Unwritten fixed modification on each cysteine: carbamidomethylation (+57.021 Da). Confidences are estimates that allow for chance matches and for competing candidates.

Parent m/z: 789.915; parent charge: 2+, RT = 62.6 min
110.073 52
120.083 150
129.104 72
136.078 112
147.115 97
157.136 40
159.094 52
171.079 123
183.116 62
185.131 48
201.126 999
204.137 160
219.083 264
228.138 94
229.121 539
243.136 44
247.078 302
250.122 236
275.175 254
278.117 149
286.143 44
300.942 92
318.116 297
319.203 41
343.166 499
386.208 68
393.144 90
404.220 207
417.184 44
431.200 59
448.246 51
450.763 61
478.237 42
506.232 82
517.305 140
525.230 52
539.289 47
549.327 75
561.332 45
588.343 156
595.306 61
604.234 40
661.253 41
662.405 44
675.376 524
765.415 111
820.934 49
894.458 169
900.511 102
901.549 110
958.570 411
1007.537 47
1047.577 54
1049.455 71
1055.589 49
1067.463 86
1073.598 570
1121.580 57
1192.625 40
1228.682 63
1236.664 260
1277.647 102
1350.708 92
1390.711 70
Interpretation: DLNYDGLLSALEAGK
Estimated confidence: 99%
Alternatives: none in contention
PTMs: none
Theoretical neutral mass: 1577.7937 Da
Share of listed intensity explained: 68%
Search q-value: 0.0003
Observed mass: 1577.815 Da
Peak assignments:
110.073 52 unknown
120.083 150 unknown
129.104 72 y1-18
136.078 112 immonium Y
147.115 97 y1
157.136 40 int(AL-28)
159.094 52 unknown
171.079 123 unknown
183.116 62 unknown
185.131 48 int(AL)
201.126 999 a2
204.137 160 y2
219.083 264 unknown
228.138 94 int(LN)
229.121 539 b2
243.136 44 int(LE)
247.078 302 unknown
250.122 236 int(NY-28)
275.175 254 y3
278.117 149 int(NY)
286.143 44 int(DGL)
300.942 92 unknown
318.116 297 unknown
319.203 41 unknown
343.166 499 b3
386.208 68 y4-18
393.144 90 int(NYD)
404.220 207 y4
417.184 44 unknown
431.200 59 unknown
448.246 51 unknown
450.763 61 unknown
478.237 42 a4
506.232 82 b4
517.305 140 y5
525.230 52 unknown
539.289 47 unknown
549.327 75 unknown
561.332 45 unknown
588.343 156 y6
595.306 61 unknown
604.234 40 b5-17
661.253 41 b6-17
662.405 44 unknown
675.376 524 y7
765.415 111 unknown
820.934 49 unknown
894.458 169 unknown
900.511 102 unknown
901.549 110 y9
958.570 411 y10
1007.537 47 unknown
1047.577 54 unknown
1049.455 71 unknown
1055.589 49 y11-18
1067.463 86 unknown
1073.598 570 y11
1121.580 57 unknown
1192.625 40 unknown
1228.682 63 unknown
1236.664 260 y12
1277.647 102 unknown
1350.708 92 y13
1390.711 70 unknown

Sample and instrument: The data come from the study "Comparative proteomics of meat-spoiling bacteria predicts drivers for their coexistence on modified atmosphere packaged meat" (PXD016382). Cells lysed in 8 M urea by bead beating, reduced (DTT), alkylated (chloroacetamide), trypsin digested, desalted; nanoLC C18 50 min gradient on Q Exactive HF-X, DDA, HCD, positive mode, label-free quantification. The sample: material: bacterial cells; medium: meat simulation medium; time: exponential growth phase. Enzyme used for proteolysis: trypsin. Precursors were fragmented using HCD; instrument: Q Exactive HF-X.